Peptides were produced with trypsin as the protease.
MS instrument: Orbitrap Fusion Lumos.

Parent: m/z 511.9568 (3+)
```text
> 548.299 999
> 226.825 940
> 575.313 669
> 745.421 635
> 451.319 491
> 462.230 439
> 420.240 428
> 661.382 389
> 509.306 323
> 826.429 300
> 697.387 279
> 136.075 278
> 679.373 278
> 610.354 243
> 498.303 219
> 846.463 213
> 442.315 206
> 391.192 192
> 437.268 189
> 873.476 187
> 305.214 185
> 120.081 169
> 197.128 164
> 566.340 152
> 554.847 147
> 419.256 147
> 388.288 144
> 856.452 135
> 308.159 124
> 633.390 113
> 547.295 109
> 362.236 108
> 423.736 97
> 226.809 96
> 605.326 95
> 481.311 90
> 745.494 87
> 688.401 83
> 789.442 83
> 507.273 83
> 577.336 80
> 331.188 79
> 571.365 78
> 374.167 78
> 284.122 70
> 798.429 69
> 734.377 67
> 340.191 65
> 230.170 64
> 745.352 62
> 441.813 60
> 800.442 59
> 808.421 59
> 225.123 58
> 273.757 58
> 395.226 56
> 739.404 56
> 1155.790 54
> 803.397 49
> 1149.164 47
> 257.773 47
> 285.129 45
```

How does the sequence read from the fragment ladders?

The precursor, m/z 511.9568 with charge state 3+, has neutral mass 1532.849 Da.

y fragments, read from the C-terminus, starting with one water and one proton (19.018):
y? 391.192: +372.174 = tentatively W + W
y? 462.230: +71.038 = A
y? 575.313: +113.083 = L/I
y? 688.401: +113.088 = L/I
y? 745.421: +57.020 = G
y? 873.476: +128.055 = Q
From the end of the y ladder to the whole peptide (MH+): 660.38 = a gap, not read here

b ions in order from the N-terminus, measured from a proton (1.007):
b1 420.240: +419.233 = D with the terminal +304.21
b2 548.299: +128.059 = Q
b3 661.382: +113.083 = L/I
b4 789.442: +128.060 = Q
b5 846.463: +57.021 = G

Reading, N- to C-terminus: [TMTpro]-DQLQGLLA<gap 372.174> (unresolved stretches are given as masses). L = Leu or Ile.

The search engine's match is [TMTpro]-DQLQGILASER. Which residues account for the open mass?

372.174: SER, 372.176 by calculation
The whole peptide comes to 1532.848 Da, against 1532.849 measured.

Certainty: high, 99%
Peak assignments: 305.21 tag ion; 374.17 y3-NH3; 391.19 y3; 420.24 b1; 462.23 y4; 548.30 b2; 575.31 y5; 633.39 a3; 661.38 b3; 688.40 y6; 745.42 y7; 789.44 b4; 846.46 b5; 856.45 y8-NH3; 873.48 y8